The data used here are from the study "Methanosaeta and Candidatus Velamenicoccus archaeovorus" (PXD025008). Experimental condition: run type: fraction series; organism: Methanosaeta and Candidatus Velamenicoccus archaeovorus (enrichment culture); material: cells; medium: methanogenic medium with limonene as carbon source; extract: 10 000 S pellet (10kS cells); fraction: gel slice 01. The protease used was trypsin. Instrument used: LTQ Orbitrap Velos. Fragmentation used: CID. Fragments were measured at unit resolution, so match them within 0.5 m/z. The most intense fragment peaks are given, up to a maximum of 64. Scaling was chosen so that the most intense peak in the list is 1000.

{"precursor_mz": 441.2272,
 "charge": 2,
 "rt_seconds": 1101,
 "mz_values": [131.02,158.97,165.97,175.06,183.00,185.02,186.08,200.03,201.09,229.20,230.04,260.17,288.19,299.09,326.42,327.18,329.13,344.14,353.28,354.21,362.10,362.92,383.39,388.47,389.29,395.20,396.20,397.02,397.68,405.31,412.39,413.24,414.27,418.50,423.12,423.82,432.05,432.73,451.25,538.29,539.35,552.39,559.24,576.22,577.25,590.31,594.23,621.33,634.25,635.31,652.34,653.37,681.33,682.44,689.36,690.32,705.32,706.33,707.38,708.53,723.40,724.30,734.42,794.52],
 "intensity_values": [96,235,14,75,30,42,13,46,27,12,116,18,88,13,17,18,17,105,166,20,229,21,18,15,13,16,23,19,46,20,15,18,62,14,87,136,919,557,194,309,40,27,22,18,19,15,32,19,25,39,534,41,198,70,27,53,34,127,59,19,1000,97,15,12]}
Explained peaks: 723.40: y6 | 432.05: precursor-H2O++ | 652.34: y5 | 538.29: y4 | 158.97: b2 | 362.10: y6++ | 451.25: y3 | 353.28: y6-H2O++ | 706.33: y6-NH3 | 230.04: b3 | 344.14: b4 | 724.30: y6 iso1 | 131.02: a2 | 288.19: y2 | 175.06: y1 | 414.27: b5-NH3 | 690.32: b7-NH3 | 397.68: y7++ | 653.37: y5 iso1 | 539.35: y4 iso1 | 635.31: y5-NH3 | 705.32: y6-H2O | 594.23: b6 | 689.36: b7-H2O | 634.25: y5-H2O
Matches: {"SAANSYLR": "99%"}
PTMs: none
Elemental formula: C37H60N12O13
Observed mass: 880.440 Da
Stretches of unproven order: none